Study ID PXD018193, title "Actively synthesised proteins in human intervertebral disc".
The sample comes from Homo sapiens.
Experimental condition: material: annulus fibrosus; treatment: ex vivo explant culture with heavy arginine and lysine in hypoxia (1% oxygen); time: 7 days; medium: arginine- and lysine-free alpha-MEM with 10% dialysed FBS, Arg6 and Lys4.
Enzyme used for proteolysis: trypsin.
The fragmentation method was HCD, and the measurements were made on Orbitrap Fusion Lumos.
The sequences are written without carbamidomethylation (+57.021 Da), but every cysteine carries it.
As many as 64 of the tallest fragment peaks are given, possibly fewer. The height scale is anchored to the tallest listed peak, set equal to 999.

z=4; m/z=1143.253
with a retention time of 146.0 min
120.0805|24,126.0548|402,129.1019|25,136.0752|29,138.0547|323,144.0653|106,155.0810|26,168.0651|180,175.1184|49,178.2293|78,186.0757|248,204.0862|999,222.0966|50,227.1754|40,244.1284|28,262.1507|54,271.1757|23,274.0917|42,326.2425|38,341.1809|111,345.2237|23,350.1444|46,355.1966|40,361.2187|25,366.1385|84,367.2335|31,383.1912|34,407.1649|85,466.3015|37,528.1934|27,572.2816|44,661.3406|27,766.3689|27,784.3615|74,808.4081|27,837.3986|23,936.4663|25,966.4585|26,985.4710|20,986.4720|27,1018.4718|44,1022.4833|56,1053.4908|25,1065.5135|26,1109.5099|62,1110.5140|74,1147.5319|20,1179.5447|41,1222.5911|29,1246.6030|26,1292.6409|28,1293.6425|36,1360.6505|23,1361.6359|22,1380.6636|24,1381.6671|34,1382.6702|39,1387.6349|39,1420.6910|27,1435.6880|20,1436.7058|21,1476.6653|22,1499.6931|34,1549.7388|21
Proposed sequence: none found